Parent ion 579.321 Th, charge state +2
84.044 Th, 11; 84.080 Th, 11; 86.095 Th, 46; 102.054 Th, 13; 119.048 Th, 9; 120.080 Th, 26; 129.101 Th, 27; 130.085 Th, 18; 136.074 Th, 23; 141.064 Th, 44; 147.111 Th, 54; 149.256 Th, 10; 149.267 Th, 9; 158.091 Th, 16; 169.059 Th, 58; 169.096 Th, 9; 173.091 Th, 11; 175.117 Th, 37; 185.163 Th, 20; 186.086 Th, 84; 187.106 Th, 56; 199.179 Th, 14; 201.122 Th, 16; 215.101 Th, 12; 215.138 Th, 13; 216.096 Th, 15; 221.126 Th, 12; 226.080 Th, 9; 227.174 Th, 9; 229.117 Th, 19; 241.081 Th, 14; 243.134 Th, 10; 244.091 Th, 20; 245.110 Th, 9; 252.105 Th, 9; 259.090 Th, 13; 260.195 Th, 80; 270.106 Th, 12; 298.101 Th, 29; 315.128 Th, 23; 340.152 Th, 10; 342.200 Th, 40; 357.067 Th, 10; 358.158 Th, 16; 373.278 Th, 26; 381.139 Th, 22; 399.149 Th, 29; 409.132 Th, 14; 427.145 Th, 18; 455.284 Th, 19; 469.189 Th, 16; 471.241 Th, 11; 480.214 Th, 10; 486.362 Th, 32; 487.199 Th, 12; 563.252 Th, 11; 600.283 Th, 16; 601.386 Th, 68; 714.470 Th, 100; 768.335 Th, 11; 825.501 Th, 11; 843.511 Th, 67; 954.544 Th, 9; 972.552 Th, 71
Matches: {"ANEELDLILK": "99%"}
Modifications: none; Backbone bonds with an ion: 8 of 9; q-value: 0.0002; Source protein: ATP-dependent DNA helicase Hel308 (hel308, Q6LYU7); Organism: Methanococcus maripaludis; Measured neutral mass: 1156.627 Da; Residues the ladder does not order: A1-N2
Ion assignments:
84.044	immonium E-H2O
84.080	immonium K-NH3
86.095	immonium L/I
102.054	immonium E
129.101	y1-H2O
130.085	y1-NH3
147.111	y1
158.091	a2
169.059	b2-NH3
186.086	b2
199.179	int LI-CO
201.122	int LD-CO
215.138	int EL-CO
216.096	int NE-CO
226.080	int NE-H2O
227.174	int LI
229.117	int LD
241.081	int EE-H2O
243.134	int EL
244.091	int NE
259.090	int EE
260.195	y2
298.101	b3-NH3
315.128	b3
342.200	int LDL
358.158	int ELD
373.278	y3
427.145	b4-NH3
455.284	int LDLI
471.241	int ELDL
486.362	y4
487.199	int EELD
601.386	y5
714.470	y6
768.335	b7-NH3
825.501	y7-H2O
843.511	y7
954.544	y8-H2O
972.552	y8

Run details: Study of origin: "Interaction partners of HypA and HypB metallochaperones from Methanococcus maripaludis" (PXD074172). Organism(s): Methanococcus maripaludis. Conditions of this sample: material: Strep-Tactin affinity-purified protein complexes. Enzyme used for proteolysis: trypsin. Measurements were performed with Orbitrap Fusion Lumos as the instrument.